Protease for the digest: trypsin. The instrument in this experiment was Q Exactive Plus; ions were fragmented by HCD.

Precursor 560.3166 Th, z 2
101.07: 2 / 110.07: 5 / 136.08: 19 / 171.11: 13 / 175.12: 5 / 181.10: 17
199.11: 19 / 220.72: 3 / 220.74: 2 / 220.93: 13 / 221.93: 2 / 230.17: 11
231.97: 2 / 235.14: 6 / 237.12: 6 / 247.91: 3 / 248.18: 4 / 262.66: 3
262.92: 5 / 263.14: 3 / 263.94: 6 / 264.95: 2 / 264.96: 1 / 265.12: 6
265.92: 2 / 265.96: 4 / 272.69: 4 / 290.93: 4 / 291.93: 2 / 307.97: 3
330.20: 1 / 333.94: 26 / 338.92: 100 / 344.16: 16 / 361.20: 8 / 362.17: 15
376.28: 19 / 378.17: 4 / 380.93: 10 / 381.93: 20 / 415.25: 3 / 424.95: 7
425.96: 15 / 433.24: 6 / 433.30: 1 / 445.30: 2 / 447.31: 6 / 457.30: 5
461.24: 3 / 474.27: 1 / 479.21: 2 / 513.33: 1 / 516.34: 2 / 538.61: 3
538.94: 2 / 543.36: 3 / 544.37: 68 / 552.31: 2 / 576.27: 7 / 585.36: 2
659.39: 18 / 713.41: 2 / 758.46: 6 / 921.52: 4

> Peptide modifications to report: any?
Yes. Modification list: a TMT 6/10/11-plex tag on K8.

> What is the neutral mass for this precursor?
Neutral mass: 1118.619 Da; formula: (m/z − 1.00728) × 2.

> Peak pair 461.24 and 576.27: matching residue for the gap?
For a gap of 115.03, the match is aspartate (D), with residue mass 115.03.

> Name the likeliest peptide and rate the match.
PTYVDPAK[+229.1629]
Conf.: 0.99

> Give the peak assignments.
immonium Y	136.08
a2	171.11
b2-H2O	181.10
b2	199.11
intact tag	230.17
int. YV-CO	235.14
int. TY-CO	237.12
int. YV	263.14
int. TY	265.12
y4++	330.20
b3-H2O	344.16
b3	362.17
y1	376.28
int. YVD	378.17
a4	433.24
y2	447.31
b4	461.24
int. TYVD	479.21
y3	544.37
b5	576.27
y4	659.39
y5	758.46
y6	921.52

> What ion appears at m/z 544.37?
For m/z 544.37, the assignment is y3: the last 3 residues (PAK), charge 1+.

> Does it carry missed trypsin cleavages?
None were missed.